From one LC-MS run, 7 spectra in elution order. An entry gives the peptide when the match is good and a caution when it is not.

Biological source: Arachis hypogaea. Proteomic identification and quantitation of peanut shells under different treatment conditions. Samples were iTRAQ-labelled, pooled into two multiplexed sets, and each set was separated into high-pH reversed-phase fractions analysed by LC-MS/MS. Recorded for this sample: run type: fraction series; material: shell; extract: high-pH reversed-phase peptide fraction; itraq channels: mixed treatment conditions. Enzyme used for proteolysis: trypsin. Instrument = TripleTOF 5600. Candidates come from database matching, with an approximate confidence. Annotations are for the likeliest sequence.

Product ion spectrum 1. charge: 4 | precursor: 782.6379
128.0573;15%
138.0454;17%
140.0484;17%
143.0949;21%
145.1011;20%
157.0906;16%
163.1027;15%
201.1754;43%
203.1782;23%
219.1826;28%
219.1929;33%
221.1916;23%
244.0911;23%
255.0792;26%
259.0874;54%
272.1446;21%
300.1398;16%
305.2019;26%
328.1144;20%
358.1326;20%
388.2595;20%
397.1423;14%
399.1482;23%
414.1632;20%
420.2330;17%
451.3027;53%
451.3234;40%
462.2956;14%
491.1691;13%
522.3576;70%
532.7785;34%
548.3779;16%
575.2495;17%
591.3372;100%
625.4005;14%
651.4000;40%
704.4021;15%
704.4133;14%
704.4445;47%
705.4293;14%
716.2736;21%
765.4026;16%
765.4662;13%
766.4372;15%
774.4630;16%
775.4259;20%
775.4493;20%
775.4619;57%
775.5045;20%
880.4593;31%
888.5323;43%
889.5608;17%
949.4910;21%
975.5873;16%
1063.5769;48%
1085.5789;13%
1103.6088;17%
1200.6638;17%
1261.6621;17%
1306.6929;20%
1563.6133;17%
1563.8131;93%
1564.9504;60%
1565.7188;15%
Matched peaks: 451.3234: y1 +K[iTRAQ8plex], 522.3576: y2 +A, 651.4000: y3 +E, 766.4372: y4 +N[Deamidated], 880.4593: y5 +N, 532.7785: y7++ +PS, 591.3372: b3 +[iTRAQ8plex]-TAN, 704.4133: b4 +I, 775.4619: b5 +A, 888.5323: b6 +L, 975.5873: b7 +S, 949.4910: y6-H2O, 1200.6638: b9-NH3, 244.0911: internal GGE, 414.1632: internal NDPS
What it could be:
  [iTRAQ8plex]-TANIALSQNMGGEDQNDPSNN[Deamidated]EAK[iTRAQ8plex] [55%]
  [iTRAQ8plex]-TANIALSQNMGGEDQNDPSNNEAK[iTRAQ8plex] selected as M+1 [15%]
  [iTRAQ8plex]-TANIALSQN[Deamidated]MGGEDQNDPSNNEAK[iTRAQ8plex] [5%]
  [iTRAQ8plex]-TANIALSQNMGGEDQN[Deamidated]DPSNNEAK[iTRAQ8plex] [5%]
Observed mass: 3126.522 Da

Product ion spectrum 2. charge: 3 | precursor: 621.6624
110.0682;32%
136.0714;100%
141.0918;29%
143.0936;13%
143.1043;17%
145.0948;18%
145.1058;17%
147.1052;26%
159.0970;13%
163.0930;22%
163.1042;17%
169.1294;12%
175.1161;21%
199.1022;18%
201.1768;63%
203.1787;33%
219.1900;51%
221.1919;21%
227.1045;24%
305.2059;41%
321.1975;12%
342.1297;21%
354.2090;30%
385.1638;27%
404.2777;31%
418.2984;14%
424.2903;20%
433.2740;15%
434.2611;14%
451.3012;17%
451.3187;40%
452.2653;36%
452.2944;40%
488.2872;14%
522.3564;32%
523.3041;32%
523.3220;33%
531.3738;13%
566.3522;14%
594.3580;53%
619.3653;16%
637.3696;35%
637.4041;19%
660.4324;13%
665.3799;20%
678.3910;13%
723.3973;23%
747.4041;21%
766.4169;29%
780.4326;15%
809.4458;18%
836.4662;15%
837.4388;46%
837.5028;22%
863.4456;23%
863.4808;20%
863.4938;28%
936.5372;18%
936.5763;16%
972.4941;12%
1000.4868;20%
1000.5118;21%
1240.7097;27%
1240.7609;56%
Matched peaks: 451.3187: y1 +K[iTRAQ8plex], 522.3564: y2 +A, 637.3696: y3 +D, 766.4169: y4 +E, 863.4808: y5 +P, 523.3220: b2 +[iTRAQ8plex]-FA, 594.3580: b3 +A, 665.3799: b4 +A, 780.4326: b5 +N[Deamidated], 837.4388: b6 +G, 1000.5118: b7 +Y, 619.3653: y3-H2O, 424.2903: a1, 566.3522: a3, 809.4458: a6, 342.1297: internal PED
What it could be:
  [iTRAQ8plex]-FAAAN[Deamidated]GYPEDAK[iTRAQ8plex] [98%]
Calculated monoisotopic mass: 1861.9672 Da | Backbone bonds with an ion: 10 of 11 | Observed mass: 1861.965 Da

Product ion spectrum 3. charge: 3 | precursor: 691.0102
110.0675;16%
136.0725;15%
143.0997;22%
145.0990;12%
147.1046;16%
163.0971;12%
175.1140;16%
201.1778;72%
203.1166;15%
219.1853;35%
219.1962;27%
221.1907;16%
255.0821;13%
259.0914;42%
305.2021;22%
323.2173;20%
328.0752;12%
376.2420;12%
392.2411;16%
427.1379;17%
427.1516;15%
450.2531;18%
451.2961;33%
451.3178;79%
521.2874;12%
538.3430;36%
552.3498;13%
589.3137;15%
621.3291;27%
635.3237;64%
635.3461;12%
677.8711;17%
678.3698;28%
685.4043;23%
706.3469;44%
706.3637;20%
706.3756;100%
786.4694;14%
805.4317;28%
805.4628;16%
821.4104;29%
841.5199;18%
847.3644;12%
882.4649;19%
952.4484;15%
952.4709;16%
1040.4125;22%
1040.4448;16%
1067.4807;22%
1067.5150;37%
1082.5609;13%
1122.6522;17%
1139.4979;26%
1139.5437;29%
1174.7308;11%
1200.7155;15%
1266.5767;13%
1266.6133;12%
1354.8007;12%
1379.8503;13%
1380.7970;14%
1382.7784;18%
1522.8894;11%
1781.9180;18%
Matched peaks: 450.2531: y3 +FQR, 821.4104: y6 +ELE, 952.4484: y7 +M, 1067.4807: y8 +N[Deamidated], 1266.5767: y10 +QA, 392.2411: b1 +[iTRAQ8plex]-S, 521.2874: b2 +E, 635.3237: b3 +N, 706.3637: b4 +A, 805.4317: b5 +V, 678.3698: a4
What it could be:
  [iTRAQ8plex]-SENAVQAN[Deamidated]MELEFQR [98%]
Calculated monoisotopic mass: 2069.9995 Da | Backbone bonds with an ion: 9 of 14 | Observed mass: 2070.009 Da

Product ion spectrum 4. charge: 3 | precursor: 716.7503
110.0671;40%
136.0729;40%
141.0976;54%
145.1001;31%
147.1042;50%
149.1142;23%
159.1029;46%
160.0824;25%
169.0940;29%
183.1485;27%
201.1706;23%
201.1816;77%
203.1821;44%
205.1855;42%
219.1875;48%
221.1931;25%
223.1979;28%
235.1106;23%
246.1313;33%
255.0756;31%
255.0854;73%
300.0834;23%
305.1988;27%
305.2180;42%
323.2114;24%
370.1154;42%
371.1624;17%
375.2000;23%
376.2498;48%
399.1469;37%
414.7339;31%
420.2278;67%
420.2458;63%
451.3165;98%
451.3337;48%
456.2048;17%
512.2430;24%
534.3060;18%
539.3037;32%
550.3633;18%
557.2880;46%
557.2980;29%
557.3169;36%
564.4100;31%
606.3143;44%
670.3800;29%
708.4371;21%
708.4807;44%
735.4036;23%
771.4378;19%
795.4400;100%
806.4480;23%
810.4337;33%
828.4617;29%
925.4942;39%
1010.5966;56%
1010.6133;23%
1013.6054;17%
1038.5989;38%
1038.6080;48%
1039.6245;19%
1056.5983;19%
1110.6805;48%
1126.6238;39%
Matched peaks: 451.3165: y1 +K[iTRAQ8plex], 564.4100: y2 +L, 1013.6054: y7, 420.2458: b1 +[iTRAQ8plex]-N[Deamidated], 557.2980: b2 +H, 670.3800: b3 +L, 771.4378: b4 +T, 828.4617: b5 +G, 414.7339: b5++, 925.4942: b6 +P, 1038.5989: b7 +I, 539.3037: b2-H2O, 810.4337: b5-H2O, 305.2180: whole tag
What it could be:
  [iTRAQ8plex]-N[Deamidated]HLTGPIPASFGSLK[iTRAQ8plex] [99%]
Calculated monoisotopic mass: 2147.2200 Da | Backbone bonds with an ion: 10 of 14 | Observed mass: 2147.229 Da

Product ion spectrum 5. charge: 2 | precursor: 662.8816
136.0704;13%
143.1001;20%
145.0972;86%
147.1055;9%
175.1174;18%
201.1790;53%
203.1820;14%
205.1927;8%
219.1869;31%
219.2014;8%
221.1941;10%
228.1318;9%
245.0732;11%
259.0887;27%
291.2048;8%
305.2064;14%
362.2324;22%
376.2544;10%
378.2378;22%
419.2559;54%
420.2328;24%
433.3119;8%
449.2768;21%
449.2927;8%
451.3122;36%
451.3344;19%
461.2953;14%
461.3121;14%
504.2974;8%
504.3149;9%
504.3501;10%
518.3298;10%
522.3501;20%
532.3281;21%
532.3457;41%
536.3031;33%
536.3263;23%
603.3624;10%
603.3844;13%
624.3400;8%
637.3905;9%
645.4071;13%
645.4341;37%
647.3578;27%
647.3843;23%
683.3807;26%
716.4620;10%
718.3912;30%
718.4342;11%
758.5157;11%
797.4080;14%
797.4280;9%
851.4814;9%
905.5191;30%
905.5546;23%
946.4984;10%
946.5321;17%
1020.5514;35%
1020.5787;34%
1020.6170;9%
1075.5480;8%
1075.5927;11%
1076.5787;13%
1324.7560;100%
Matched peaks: no ion series assigned
What it could be: none found
Observed mass: 1323.749 Da

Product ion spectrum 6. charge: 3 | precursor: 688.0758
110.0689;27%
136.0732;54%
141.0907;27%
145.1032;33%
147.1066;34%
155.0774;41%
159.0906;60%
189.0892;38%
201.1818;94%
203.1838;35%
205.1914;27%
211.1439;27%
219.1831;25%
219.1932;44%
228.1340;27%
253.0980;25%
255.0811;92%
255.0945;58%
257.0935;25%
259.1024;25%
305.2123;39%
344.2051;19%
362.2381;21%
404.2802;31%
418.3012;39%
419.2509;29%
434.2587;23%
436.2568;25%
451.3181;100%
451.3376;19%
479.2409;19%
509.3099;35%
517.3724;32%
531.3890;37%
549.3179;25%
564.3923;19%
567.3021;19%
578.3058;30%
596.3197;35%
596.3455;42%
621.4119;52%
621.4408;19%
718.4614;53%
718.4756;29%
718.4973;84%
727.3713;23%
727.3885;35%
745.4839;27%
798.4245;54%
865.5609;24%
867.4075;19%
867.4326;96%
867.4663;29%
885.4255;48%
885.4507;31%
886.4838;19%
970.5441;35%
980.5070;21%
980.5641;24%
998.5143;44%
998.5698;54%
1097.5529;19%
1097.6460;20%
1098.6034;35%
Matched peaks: 451.3181: y1 +K[iTRAQ8plex], 564.3923: y2 +L, 621.4119: y3 +G, 718.4756: y4 +P, 865.5609: y5 +F, 362.2381: b1 +[iTRAQ8plex]-G, 509.3099: b2 +F, 596.3455: b3 +S, 727.3713: b4 +M, 798.4245: b5 +A, 885.4507: b6 +S, 998.5143: b7 +L, 867.4326: b6-H2O, 980.5070: b7-H2O, 305.2123: whole tag
What it could be:
  [iTRAQ8plex]-GFSMASLVVFPGLK[iTRAQ8plex] selected as M+1 [99%]
Calculated monoisotopic mass: 2060.1954 Da | Backbone bonds with an ion: 12 of 13 | Observed mass: 2061.206 Da (M+1 peak)

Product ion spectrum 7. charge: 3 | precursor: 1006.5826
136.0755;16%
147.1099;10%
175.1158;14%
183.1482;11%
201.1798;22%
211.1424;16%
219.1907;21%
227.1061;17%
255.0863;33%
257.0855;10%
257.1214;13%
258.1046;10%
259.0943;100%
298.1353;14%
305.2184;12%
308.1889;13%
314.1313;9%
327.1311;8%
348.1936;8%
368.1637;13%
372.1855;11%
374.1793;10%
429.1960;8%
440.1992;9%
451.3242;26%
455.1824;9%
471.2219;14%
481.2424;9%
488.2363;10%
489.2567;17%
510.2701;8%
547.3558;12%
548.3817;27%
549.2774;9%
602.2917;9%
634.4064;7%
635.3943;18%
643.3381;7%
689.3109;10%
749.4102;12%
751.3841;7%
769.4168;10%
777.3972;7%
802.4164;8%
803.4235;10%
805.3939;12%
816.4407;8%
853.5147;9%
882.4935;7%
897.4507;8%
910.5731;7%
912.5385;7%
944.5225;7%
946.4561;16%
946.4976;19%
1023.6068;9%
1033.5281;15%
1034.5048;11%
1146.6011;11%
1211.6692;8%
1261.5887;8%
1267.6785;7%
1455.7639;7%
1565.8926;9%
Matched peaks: 451.3242: y1 +K[iTRAQ8plex], 548.3817: y2 +P, 635.3943: y3 +S, 853.5147: y5 +AF, 1023.6068: y7 +LG, 769.4168: b7, 882.4935: b8 +L, 1211.6692: b11-H2O
What it could be:
  IASIQQQLSFLNLQEAPLLGAFSPK[iTRAQ8plex] [80%]
Observed mass: 3016.726 Da